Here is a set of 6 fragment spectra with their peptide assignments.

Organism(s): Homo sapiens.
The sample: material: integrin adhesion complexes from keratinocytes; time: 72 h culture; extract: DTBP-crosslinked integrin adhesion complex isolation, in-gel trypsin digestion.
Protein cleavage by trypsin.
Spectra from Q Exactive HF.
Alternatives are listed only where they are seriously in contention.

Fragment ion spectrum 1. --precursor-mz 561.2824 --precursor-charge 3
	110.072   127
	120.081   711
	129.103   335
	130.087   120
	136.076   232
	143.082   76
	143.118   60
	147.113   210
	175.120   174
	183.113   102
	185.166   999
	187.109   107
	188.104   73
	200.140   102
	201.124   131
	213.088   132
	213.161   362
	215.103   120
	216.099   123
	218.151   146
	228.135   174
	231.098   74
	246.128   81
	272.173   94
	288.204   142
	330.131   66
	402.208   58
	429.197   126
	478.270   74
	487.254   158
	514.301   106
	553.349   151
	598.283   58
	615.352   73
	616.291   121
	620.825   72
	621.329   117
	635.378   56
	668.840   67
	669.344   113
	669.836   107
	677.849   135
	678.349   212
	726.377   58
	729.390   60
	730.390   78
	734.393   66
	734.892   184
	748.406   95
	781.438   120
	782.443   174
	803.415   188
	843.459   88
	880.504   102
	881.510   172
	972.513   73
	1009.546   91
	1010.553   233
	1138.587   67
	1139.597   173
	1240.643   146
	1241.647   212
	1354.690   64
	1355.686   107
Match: VDVDVPDVNIEGPDAK - 0.90
Formula: C72H116N18O28; Bond coverage: 7 of 15; Protein: Neuroblast differentiation-associated protein AHNAK (AHNAK, Q09666)
Fragment annotation:
	110.072   127 "unknown"
	120.081   711 "unknown"
	129.103   335 "y1-H2O"
	130.087   120 "y1-NH3"
	136.076   232 "unknown"
	143.082   76 "unknown"
	143.118   60 "unknown"
	147.113   210 "y1"
	175.120   174 "unknown"
	183.113   102 "unknown"
	185.166   999 "unknown"
	187.109   107 "a2"
	188.104   73 "unknown"
	200.140   102 "y2-H2O"
	201.124   131 "y2-NH3"
	213.088   132 "unknown"
	213.161   362 "unknown"
	215.103   120 "b2"
	216.099   123 "unknown"
	218.151   146 "y2"
	228.135   174 "unknown"
	231.098   74 "unknown"
	246.128   81 "unknown"
	272.173   94 "unknown"
	288.204   142 "unknown"
	330.131   66 "unknown"
	402.208   58 "unknown"
	429.197   126 "b4"
	478.270   74 "unknown"
	487.254   158 "y5"
	514.301   106 "unknown"
	553.349   151 "unknown"
	598.283   58 "y6-H2O"
	615.352   73 "unknown"
	616.291   121 "y6"
	620.825   72 "unknown"
	621.329   117 "unknown"
	635.378   56 "unknown"
	668.840   67 "unknown"
	669.344   113 "unknown"
	669.836   107 "unknown"
	677.849   135 "unknown"
	678.349   212 "unknown"
	726.377   58 "unknown"
	729.390   60 "y7"
	730.390   78 "unknown"
	734.393   66 "unknown"
	734.892   184 "unknown"
	748.406   95 "unknown"
	781.438   120 "unknown"
	782.443   174 "unknown"
	803.415   188 "unknown"
	843.459   88 "unknown"
	880.504   102 "unknown"
	881.510   172 "unknown"
	972.513   73 "unknown"
	1009.546   91 "unknown"
	1010.553   233 "unknown"
	1138.587   67 "unknown"
	1139.597   173 "unknown"
	1240.643   146 "unknown"
	1241.647   212 "unknown"
	1354.690   64 "unknown"
	1355.686   107 "unknown"

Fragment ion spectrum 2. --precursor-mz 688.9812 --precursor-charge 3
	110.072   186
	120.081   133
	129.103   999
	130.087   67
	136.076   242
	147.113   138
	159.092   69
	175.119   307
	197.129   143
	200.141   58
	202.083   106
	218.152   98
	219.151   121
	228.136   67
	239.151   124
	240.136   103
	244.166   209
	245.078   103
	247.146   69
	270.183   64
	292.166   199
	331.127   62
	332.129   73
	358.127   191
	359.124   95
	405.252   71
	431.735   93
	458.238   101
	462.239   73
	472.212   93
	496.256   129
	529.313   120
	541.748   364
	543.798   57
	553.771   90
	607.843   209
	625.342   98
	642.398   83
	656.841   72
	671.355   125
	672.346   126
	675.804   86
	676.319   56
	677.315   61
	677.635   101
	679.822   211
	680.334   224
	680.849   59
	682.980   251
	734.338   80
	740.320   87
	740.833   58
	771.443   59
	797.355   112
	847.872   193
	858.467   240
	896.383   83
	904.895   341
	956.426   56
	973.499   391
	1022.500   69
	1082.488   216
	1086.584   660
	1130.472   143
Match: QKNTNEEDDEVREAMTR - 0.99
Formula: C80H133N27O35S; Bond coverage: 9 of 16; Protein: Double-strand break repair protein MRE11 (MRE11, P49959)
Fragment annotation:
	110.072   186 "unknown"
	120.081   133 "b2-H2O 2+"
	129.103   999 "unknown"
	130.087   67 "unknown"
	136.076   242 "unknown"
	147.113   138 "unknown"
	159.092   69 "unknown"
	175.119   307 "y1"
	197.129   143 "unknown"
	200.141   58 "unknown"
	202.083   106 "unknown"
	218.152   98 "unknown"
	219.151   121 "unknown"
	228.136   67 "unknown"
	239.151   124 "b2-H2O"
	240.136   103 "b2-NH3"
	244.166   209 "unknown"
	245.078   103 "unknown"
	247.146   69 "unknown"
	270.183   64 "unknown"
	292.166   199 "unknown"
	331.127   62 "unknown"
	332.129   73 "internal-EAM"
	358.127   191 "unknown"
	359.124   95 "unknown"
	405.252   71 "unknown"
	431.735   93 "y7 2+"
	458.238   101 "internal-KNTN"
	462.239   73 "unknown"
	472.212   93 "unknown"
	496.256   129 "y8 2+"
	529.313   120 "unknown"
	541.748   364 "unknown"
	543.798   57 "unknown"
	553.771   90 "y9 2+"
	607.843   209 "unknown"
	625.342   98 "unknown"
	642.398   83 "unknown"
	656.841   72 "unknown"
	671.355   125 "unknown"
	672.346   126 "unknown"
	675.804   86 "y11 2+"
	676.319   56 "unknown"
	677.315   61 "unknown"
	677.635   101 "unknown"
	679.822   211 "unknown"
	680.334   224 "unknown"
	680.849   59 "unknown"
	682.980   251 "prec-H2O 3+"
	734.338   80 "unknown"
	740.320   87 "y12 2+"
	740.833   58 "unknown"
	771.443   59 "unknown"
	797.355   112 "y13 2+"
	847.872   193 "y14 2+"
	858.467   240 "unknown"
	896.383   83 "y15-NH3 2+"
	904.895   341 "y15 2+"
	956.426   56 "unknown"
	973.499   391 "y8-H2O"
	1022.500   69 "unknown"
	1082.488   216 "unknown"
	1086.584   660 "unknown"
	1130.472   143 "unknown"

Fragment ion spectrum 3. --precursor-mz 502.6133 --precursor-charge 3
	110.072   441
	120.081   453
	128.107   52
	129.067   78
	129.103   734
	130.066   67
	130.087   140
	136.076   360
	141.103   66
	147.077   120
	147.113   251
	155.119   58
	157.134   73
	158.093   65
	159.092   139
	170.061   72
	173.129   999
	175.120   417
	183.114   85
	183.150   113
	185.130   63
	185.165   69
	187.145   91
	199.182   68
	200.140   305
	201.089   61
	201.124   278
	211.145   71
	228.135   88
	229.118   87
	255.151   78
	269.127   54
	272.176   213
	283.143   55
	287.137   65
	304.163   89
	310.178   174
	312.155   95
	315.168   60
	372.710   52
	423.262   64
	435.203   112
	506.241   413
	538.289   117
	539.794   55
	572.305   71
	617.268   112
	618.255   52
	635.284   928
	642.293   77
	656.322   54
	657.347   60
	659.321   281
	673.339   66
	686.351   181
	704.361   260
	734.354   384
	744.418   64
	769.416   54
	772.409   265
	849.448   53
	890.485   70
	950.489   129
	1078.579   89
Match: SLNIKTDPVDIYK - 0.99
Formula: C68H112N16O22; Bond coverage: 8 of 12; Protein: Ras GTPase-activating-like protein IQGAP1 (IQGAP1, P46940)
Fragment annotation:
	110.072   441 "unknown"
	120.081   453 "unknown"
	128.107   52 "unknown"
	129.067   78 "unknown"
	129.103   734 "y1-H2O"
	130.066   67 "unknown"
	130.087   140 "y1-NH3"
	136.076   360 "imm(Y)"
	141.103   66 "unknown"
	147.077   120 "y2-NH3 2+"
	147.113   251 "y1"
	155.119   58 "unknown"
	157.134   73 "unknown"
	158.093   65 "unknown"
	159.092   139 "unknown"
	170.061   72 "unknown"
	173.129   999 "a2"
	175.120   417 "unknown"
	183.114   85 "b2-H2O"
	183.150   113 "unknown"
	185.130   63 "unknown"
	185.165   69 "unknown"
	187.145   91 "unknown"
	199.182   68 "unknown"
	200.140   305 "unknown"
	201.089   61 "unknown"
	201.124   278 "b2"
	211.145   71 "unknown"
	228.135   88 "unknown"
	229.118   87 "unknown"
	255.151   78 "unknown"
	269.127   54 "unknown"
	272.176   213 "unknown"
	283.143   55 "unknown"
	287.137   65 "unknown"
	304.163   89 "unknown"
	310.178   174 "y2"
	312.155   95 "internal-DPV"
	315.168   60 "b3"
	372.710   52 "unknown"
	423.262   64 "y3"
	435.203   112 "unknown"
	506.241   413 "unknown"
	538.289   117 "y4"
	539.794   55 "y9 2+"
	572.305   71 "unknown"
	617.268   112 "unknown"
	618.255   52 "unknown"
	635.284   928 "unknown"
	642.293   77 "unknown"
	656.322   54 "unknown"
	657.347   60 "unknown"
	659.321   281 "unknown"
	673.339   66 "unknown"
	686.351   181 "unknown"
	704.361   260 "unknown"
	734.354   384 "unknown"
	744.418   64 "unknown"
	769.416   54 "unknown"
	772.409   265 "unknown"
	849.448   53 "unknown"
	890.485   70 "unknown"
	950.489   129 "y8"
	1078.579   89 "y9"

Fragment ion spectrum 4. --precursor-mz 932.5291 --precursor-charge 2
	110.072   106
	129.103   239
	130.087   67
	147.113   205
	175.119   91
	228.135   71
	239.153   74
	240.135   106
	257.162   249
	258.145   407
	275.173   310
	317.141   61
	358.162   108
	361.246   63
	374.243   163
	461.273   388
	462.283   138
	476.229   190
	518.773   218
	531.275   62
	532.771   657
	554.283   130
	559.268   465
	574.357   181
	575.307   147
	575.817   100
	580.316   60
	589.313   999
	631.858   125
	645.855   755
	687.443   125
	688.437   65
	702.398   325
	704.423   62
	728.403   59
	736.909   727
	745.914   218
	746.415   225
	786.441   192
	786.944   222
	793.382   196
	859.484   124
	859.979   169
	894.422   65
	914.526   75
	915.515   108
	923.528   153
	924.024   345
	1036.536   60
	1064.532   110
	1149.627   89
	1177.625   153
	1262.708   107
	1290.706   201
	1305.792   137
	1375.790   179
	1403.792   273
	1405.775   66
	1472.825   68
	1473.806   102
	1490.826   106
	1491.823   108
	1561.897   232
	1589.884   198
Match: C(+57.02)RIEPHTGLLLLSVQK - 0.99
Formula: C82H142N24O23S; Bond coverage: 12 of 15; Protein: Desmoplakin (DSP, P15924)
Fragment annotation:
	110.072   106 "imm(H)"
	129.103   239 "y1-H2O"
	130.087   67 "y1-NH3"
	147.113   205 "y1"
	175.119   91 "unknown"
	228.135   71 "internal-VQ"
	239.153   74 "unknown"
	240.135   106 "unknown"
	257.162   249 "y2-H2O"
	258.145   407 "y2-NH3"
	275.173   310 "y2"
	317.141   61 "b2"
	358.162   108 "unknown"
	361.246   63 "unknown"
	374.243   163 "y3"
	461.273   388 "y4"
	462.283   138 "unknown"
	476.229   190 "b8 2+"
	518.773   218 "unknown"
	531.275   62 "a4"
	532.771   657 "b9 2+"
	554.283   130 "unknown"
	559.268   465 "b4"
	574.357   181 "y5"
	575.307   147 "unknown"
	575.817   100 "unknown"
	580.316   60 "unknown"
	589.313   999 "b10 2+"
	631.858   125 "unknown"
	645.855   755 "b11 2+"
	687.443   125 "y6"
	688.437   65 "unknown"
	702.398   325 "b12 2+"
	704.423   62 "unknown"
	728.403   59 "unknown"
	736.909   727 "b13-H2O 2+"
	745.914   218 "b13 2+"
	746.415   225 "b13 2+ 13C"
	786.441   192 "b14-H2O 2+"
	786.944   222 "b14-H2O 2+ 13C"
	793.382   196 "b6"
	859.484   124 "b15 2+"
	859.979   169 "b15 2+ 13C"
	894.422   65 "b7"
	914.526   75 "unknown"
	915.515   108 "unknown"
	923.528   153 "prec-H2O 2+"
	924.024   345 "prec-NH3 2+"
	1036.536   60 "a9"
	1064.532   110 "b9"
	1149.627   89 "a10"
	1177.625   153 "b10"
	1262.708   107 "a11"
	1290.706   201 "b11"
	1305.792   137 "y12"
	1375.790   179 "a12"
	1403.792   273 "b12"
	1405.775   66 "unknown"
	1472.825   68 "unknown"
	1473.806   102 "b13-NH3"
	1490.826   106 "b13"
	1491.823   108 "b13 13C"
	1561.897   232 "a14"
	1589.884   198 "b14"

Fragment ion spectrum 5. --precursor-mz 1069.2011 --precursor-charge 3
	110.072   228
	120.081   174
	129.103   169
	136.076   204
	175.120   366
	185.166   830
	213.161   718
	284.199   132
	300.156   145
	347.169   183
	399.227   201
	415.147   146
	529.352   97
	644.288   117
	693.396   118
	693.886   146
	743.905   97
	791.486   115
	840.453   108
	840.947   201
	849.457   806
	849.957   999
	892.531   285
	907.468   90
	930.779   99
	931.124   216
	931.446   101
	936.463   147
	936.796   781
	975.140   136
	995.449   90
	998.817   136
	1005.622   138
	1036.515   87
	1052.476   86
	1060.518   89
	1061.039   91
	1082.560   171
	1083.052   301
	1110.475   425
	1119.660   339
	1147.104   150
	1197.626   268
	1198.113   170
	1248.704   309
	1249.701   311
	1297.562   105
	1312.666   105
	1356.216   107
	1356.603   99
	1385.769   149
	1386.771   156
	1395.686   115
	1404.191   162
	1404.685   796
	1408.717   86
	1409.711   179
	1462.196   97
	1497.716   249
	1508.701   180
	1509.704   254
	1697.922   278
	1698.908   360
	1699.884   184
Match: VLADPSDDTKGFFDPNTHENLTYVQLLR - 0.99
Formula: C143H217N37O47; Bond coverage: 14 of 27; Protein: Epiplakin (EPPK1, P58107)
Fragment annotation:
	110.072   228 "imm(H)"
	120.081   174 "imm(F)"
	129.103   169 "unknown"
	136.076   204 "imm(Y)"
	175.120   366 "y1"
	185.166   830 "a2"
	213.161   718 "b2"
	284.199   132 "b3"
	300.156   145 "internal-LAD"
	347.169   183 "unknown"
	399.227   201 "b4"
	415.147   146 "internal-DPSD"
	529.352   97 "y4"
	644.288   117 "unknown"
	693.396   118 "y11 2+"
	693.886   146 "unknown"
	743.905   97 "y12 2+"
	791.486   115 "y6"
	840.453   108 "y14-H2O 2+"
	840.947   201 "y14-NH3 2+"
	849.457   806 "y14 2+"
	849.957   999 "y14 2+ 13C"
	892.531   285 "y7"
	907.468   90 "unknown"
	930.779   99 "unknown"
	931.124   216 "unknown"
	931.446   101 "unknown"
	936.463   147 "unknown"
	936.796   781 "unknown"
	975.140   136 "unknown"
	995.449   90 "unknown"
	998.817   136 "unknown"
	1005.622   138 "y8"
	1036.515   87 "unknown"
	1052.476   86 "unknown"
	1060.518   89 "unknown"
	1061.039   91 "unknown"
	1082.560   171 "y18 2+"
	1083.052   301 "unknown"
	1110.475   425 "unknown"
	1119.660   339 "y9"
	1147.104   150 "unknown"
	1197.626   268 "unknown"
	1198.113   170 "unknown"
	1248.704   309 "y10"
	1249.701   311 "y10 13C"
	1297.562   105 "unknown"
	1312.666   105 "unknown"
	1356.216   107 "unknown"
	1356.603   99 "unknown"
	1385.769   149 "y11"
	1386.771   156 "y11 13C"
	1395.686   115 "y24-NH3 2+"
	1404.191   162 "y24 2+"
	1404.685   796 "unknown"
	1408.717   86 "unknown"
	1409.711   179 "unknown"
	1462.196   97 "unknown"
	1497.716   249 "unknown"
	1508.701   180 "b14"
	1509.704   254 "b14 13C"
	1697.922   278 "y14"
	1698.908   360 "unknown"
	1699.884   184 "unknown"

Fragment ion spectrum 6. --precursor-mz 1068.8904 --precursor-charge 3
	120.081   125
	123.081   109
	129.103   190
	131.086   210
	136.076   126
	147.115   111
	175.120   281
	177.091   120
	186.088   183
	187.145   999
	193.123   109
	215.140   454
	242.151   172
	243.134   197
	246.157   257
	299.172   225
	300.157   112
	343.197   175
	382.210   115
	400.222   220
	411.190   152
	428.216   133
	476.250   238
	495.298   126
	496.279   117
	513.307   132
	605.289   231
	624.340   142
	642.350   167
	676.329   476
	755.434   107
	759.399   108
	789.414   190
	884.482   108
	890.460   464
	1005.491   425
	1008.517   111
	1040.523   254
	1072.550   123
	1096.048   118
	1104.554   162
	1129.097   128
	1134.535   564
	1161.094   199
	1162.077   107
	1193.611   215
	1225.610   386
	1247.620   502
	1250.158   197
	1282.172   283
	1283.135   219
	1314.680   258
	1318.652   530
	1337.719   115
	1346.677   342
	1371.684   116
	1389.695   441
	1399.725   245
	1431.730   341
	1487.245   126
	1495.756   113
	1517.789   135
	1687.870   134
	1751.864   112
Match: TLQGLEIELQSQLSM(+15.99)KAALEDTLAETEAR - 0.90
Formula: C135H230N36O51S; Bond coverage: 23 of 28; Protein: Keratin, type I cytoskeletal 19 (KRT19, P08727)
Fragment annotation:
	120.081   125 "unknown"
	123.081   109 "unknown"
	129.103   190 "unknown"
	131.086   210 "unknown"
	136.076   126 "unknown"
	147.115   111 "unknown"
	175.120   281 "y1"
	177.091   120 "unknown"
	186.088   183 "internal-QG"
	187.145   999 "a2"
	193.123   109 "unknown"
	215.140   454 "b2"
	242.151   172 "internal-LQ"
	243.134   197 "internal-LE"
	246.157   257 "y2"
	299.172   225 "internal-LQG"
	300.157   112 "internal-GLE"
	343.197   175 "b3"
	382.210   115 "b4-H2O"
	400.222   220 "b4"
	411.190   152 "unknown"
	428.216   133 "internal-QGLE"
	476.250   238 "y4"
	495.298   126 "b5-H2O"
	496.279   117 "b5-NH3"
	513.307   132 "b5"
	605.289   231 "y5"
	624.340   142 "b6-H2O"
	642.350   167 "b6"
	676.329   476 "y6"
	755.434   107 "b7"
	759.399   108 "y14 2+"
	789.414   190 "y7"
	884.482   108 "b8"
	890.460   464 "y8"
	1005.491   425 "y9"
	1008.517   111 "y19-CH4SO 2+"
	1040.523   254 "y19 2+"
	1072.550   123 "y20-CH4SO 2+"
	1096.048   118 "unknown"
	1104.554   162 "y20 2+"
	1129.097   128 "y21-CH4SO 2+"
	1134.535   564 "y10"
	1161.094   199 "y21 2+"
	1162.077   107 "unknown"
	1193.611   215 "y22-CH4SO 2+"
	1225.610   386 "y22 2+"
	1247.620   502 "y11"
	1250.158   197 "unknown"
	1282.172   283 "unknown"
	1283.135   219 "unknown"
	1314.680   258 "y24-CH4SO 2+"
	1318.652   530 "y12"
	1337.719   115 "unknown"
	1346.677   342 "y24 2+"
	1371.684   116 "y13-H2O"
	1389.695   441 "y13"
	1399.725   245 "y26-CH4SO 2+"
	1431.730   341 "y26 2+"
	1487.245   126 "y27-NH3 2+"
	1495.756   113 "y27 2+"
	1517.789   135 "y14"
	1687.870   134 "b15"
	1751.864   112 "y16"